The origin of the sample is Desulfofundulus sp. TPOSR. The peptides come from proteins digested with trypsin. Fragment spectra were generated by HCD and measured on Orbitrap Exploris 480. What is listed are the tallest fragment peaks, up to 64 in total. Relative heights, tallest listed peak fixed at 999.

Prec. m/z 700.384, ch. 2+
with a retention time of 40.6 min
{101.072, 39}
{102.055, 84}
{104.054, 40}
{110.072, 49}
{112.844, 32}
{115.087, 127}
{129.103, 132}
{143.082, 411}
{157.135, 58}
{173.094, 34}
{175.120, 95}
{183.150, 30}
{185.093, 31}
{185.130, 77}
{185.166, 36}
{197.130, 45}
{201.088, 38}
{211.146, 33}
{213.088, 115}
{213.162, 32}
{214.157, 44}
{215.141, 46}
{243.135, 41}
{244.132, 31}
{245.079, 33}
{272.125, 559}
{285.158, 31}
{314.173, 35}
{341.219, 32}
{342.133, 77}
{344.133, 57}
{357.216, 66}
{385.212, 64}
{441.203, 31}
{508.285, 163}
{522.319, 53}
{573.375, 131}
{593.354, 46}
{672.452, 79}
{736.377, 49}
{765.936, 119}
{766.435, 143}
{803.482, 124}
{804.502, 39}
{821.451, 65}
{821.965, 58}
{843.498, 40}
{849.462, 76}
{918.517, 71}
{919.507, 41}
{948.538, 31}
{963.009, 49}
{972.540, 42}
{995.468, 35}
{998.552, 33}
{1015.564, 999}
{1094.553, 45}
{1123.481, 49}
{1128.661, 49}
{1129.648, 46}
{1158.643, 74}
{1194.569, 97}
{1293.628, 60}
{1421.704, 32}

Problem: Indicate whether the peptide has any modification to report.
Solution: No modifications to list.

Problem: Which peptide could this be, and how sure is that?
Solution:
  AAELPDMVSVLVR, fairly high, 90%

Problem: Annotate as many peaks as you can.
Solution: 175.120: y1, 573.375: y5, 672.452: y6, 803.482: y7, 918.517: y8, 1015.564: y9, 508.285: y9^2, 1128.661: y10, 143.082: b2, 272.125: b3, 385.212: b4, 998.552: y9-NH3, 115.087: a2, 244.132: a3, 357.216: a4, 173.094: int(AE-CO), 183.150: int(LP-CO), 185.093: int(PD-CO), 185.166: int(VL-CO), 201.088: int(AE), 211.146: int(LP), 213.088: int(PD), 213.162: int(VL), 215.141: int(EL-CO), 243.135: int(EL), 314.173: int(AEL), 102.055: immonium E, 104.054: immonium M

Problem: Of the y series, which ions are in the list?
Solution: y1, y5, y6, y7, y8, y9 and y10.

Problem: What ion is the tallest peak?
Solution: The identity of the m/z 1015.564 peak is y9: the last 9 residues (PDMVSVLVR), charge 1+.

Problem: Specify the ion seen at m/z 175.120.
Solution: m/z 175.120: y1, the last residue (R), charge 1+.